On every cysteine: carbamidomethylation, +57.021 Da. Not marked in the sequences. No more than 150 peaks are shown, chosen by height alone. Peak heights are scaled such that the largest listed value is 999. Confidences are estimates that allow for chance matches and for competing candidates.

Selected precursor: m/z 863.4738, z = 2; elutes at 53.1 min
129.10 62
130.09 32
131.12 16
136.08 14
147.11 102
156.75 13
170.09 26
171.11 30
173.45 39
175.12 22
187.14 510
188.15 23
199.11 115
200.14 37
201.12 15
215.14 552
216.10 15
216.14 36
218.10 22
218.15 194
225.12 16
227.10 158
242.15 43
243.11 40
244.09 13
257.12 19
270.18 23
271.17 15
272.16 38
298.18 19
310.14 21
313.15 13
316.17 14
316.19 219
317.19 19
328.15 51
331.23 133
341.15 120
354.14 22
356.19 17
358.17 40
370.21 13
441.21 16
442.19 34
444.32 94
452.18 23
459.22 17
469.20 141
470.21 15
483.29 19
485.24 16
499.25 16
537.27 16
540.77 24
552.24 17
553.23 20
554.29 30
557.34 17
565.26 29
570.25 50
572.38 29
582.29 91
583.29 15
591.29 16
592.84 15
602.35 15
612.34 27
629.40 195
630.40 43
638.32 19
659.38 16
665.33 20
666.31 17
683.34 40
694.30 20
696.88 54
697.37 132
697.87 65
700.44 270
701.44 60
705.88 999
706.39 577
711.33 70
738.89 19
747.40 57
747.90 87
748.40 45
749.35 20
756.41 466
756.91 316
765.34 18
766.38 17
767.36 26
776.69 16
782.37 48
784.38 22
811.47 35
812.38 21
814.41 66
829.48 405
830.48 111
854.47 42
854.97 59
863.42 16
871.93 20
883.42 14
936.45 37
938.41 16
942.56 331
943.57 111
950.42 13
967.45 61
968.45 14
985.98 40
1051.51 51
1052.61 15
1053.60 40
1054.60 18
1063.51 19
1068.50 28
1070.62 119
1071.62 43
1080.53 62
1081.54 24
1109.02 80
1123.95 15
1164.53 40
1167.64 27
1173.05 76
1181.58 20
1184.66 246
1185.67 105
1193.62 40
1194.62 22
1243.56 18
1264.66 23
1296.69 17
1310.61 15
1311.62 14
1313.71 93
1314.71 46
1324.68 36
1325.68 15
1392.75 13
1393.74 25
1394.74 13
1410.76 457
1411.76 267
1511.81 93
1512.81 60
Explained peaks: [(147.11, "y1"), (218.15, "y2"), (331.23, "y3"), (444.32, "y4"), (572.38, "y5"), (629.40, "y6"), (700.44, "y7"), (829.48, "y8"), (942.56, "y9"), (1070.62, "y10"), (1184.66, "y11"), (592.84, "y11^2+"), (1313.71, "y12"), (1410.76, "y13"), (705.88, "y13^2+"), (1511.81, "y14"), (756.41, "y14^2+"), (215.14, "b2"), (316.19, "b3"), (784.38, "b7"), (129.10, "y1-18"), (130.09, "y1-17"), (200.14, "y2-18"), (201.12, "y2-17"), (811.47, "y8-18"), (1052.61, "y10-18"), (1053.60, "y10-17"), (1167.64, "y11-17"), (1296.69, "y12-17"), (1392.75, "y13-18"), (1393.74, "y13-17"), (696.88, "y13-18^2+"), (697.37, "y13-17^2+"), (747.40, "y14-18^2+"), (747.90, "y14-17^2+"), (298.18, "b3-18"), (638.32, "b6-18"), (766.38, "b7-18"), (767.36, "b7-17"), (187.14, "a2"), (854.47, "parent-18^2+"), (171.11, "internal TP-28"), (199.11, "internal TP"), (216.10, "internal EN-28"), (227.10, "internal PE"), (242.15, "internal QL"), (243.11, "internal NQ"), (244.09, "internal EN"), (257.12, "internal AGQ"), (310.14, "internal TPE-18"), (328.15, "internal TPE"), (341.15, "internal PEN"), (356.19, "internal NQL"), (370.21, "internal AGQL"), (442.19, "internal TPEN"), (469.20, "internal PENQ"), (485.24, "internal ENQL"), (582.29, "internal PENQL"), (711.33, "internal PENQLE"), (188.15, "a2 13C"), (216.14, "b2 13C"), (317.19, "b3 13C"), (470.21, "internal PENQ 13C"), (583.29, "internal PENQL 13C"), (630.40, "y6 13C"), (697.87, "y13-17^2+ 13C"), (701.44, "y7 13C"), (706.39, "y13^2+ 13C"), (748.40, "y14-17^2+ 13C"), (756.91, "y14^2+ 13C"), (830.48, "y8 13C"), (854.97, "parent-18^2+ 13C"), (943.57, "y9 13C"), (1054.60, "y10-17 13C"), (1071.62, "y10 13C"), (1185.67, "y11 13C"), (1314.71, "y12 13C"), (1394.74, "y13-17 13C"), (1411.76, "y13 13C"), (1512.81, "y14 13C")]
Sequence: TITPENQLEAGQLLAK - 99%
Calculated monoisotopic mass: 1724.9309 Da | Precursor mass error: +1.3 ppm | Share of listed intensity explained: 84% | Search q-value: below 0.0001 | Precursor neutral mass: 1724.933 Da | Residues whose order the peaks leave open: T1-I2

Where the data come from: Species listed for the study: Sulfurospirillum multivorans and Sulfurospirillum cavolei NBRC 109482. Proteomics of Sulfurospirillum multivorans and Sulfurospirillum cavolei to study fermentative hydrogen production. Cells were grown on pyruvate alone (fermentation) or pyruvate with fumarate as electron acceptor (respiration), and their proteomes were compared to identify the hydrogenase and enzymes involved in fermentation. Conditions of this sample: material: cells; extract: crude extract, short SDS gel cleanup. Proteins were digested with trypsin. Instrument = Orbitrap Fusion; fragmentation = HCD.